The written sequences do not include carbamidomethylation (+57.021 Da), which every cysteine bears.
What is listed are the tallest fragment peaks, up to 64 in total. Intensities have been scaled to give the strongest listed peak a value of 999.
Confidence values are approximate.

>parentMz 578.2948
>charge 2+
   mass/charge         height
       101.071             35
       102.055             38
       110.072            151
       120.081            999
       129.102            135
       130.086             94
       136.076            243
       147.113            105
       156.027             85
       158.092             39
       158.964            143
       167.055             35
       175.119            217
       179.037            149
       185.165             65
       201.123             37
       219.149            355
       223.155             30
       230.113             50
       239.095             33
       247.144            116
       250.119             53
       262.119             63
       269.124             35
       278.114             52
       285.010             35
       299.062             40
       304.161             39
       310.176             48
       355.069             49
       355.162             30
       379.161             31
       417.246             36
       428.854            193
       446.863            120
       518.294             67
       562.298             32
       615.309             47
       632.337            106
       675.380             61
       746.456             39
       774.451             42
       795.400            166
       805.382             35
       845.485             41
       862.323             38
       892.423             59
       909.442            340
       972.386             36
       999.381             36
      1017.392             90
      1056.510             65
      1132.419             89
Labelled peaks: 175.119 [y1 +R], 304.161 [y2 +E], 417.246 [y3 +L], 518.294 [y4 +T], 632.337 [y5 +N], 795.400 [y6 +Y], 909.442 [y7 +N], 1056.510 [y8 +F], 247.144 [b2 +VF], 158.092 [y1-NH3], 615.309 [y5-NH3], 892.423 [y7-NH3], 219.149 [a2], 250.119 [NY-CO internal], 262.119 [FN internal], 278.114 [NY internal], 379.161 [YNT internal], 102.055 [imm E], 120.081 [imm F], 136.076 [imm Y]
Best hit: VFNYNTLER
Chance of being right: 0.99
Theoretical neutral mass: 1154.5720 Da; Precursor error: +2.6 ppm; Backbone bonds with an ion: 8 of 8; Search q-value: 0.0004; Source protein: Coatomer subunit beta' (Copb2, O35142); Protein's organism: Rattus norvegicus; Observed mass: 1154.575 Da

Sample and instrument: Sample from Rattus norvegicus. Sample conditions: method: nanoLC-MS/MS, data-dependent acquisition, label-free. The enzyme used for digestion was trypsin.